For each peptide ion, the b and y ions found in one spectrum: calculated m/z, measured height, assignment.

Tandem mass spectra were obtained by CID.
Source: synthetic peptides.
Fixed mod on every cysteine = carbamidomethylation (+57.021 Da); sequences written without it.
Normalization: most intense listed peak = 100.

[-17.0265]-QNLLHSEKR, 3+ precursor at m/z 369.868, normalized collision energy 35
328.677 ... 100 = y5++, 385.219 ... 99 = y6++, 441.761 ... 51 = y7++, 260.148 ... 24 = y4++, 339.166 ... 24 = b3, 295.158 ... 16 = b5++, 303.214 ... 14 = y2, 519.289 ... 13 = y4
226.082 ... 10 = b2, 175.119 ... 8 = y1, 432.257 ... 5 = y3, 589.309 ... 5 = b5, 467.243 ... 4 = b8++, 498.783 ... 4 = y8++, 216.632 ... 2 = y3++, 452.250 ... 2 = b4
152.111 ... 1 = y2++, 338.674 ... 1 = b6++

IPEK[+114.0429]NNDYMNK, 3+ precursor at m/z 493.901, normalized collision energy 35
683.806 ... 100 = y10++, 555.260 ... 24 = y4, 463.222 ... 21 = b7++, 392.196 ... 17 = y3, 670.286 ... 9 = y5, 635.280 ... 8 = y9++, 340.187 ... 5 = b3, 261.156 ... 4 = y2
667.296 ... 4 = b10++, 696.367 ... 3 = b5, 211.144 ... 2 = b2, 348.687 ... 2 = b5++, 405.709 ... 2 = b6++, 449.690 ... 2 = y7++, 544.754 ... 2 = b8++, 570.759 ... 2 = y8++
582.325 ... 2 = b4, 784.329 ... 2 = y6, 278.133 ... 1 = y4++, 610.274 ... 1 = b9++

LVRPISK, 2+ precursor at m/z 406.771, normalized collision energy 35
666.430 ... 100 = b6, 579.398 ... 94 = b5, 600.383 ... 61 = y5, 369.261 ... 37 = b3, 234.145 ... 32 = y2, 444.282 ... 28 = y4, 147.113 ... 27 = y1, 699.451 ... 15 = y6
213.160 ... 12 = b2, 350.229 ... 12 = y6++, 333.719 ... 6 = b6++, 300.695 ... 4 = y5++, 466.314 ... 3 = b4, 233.660 ... 2 = b4++, 347.229 ... 2 = y3, 290.202 ... 1 = b5++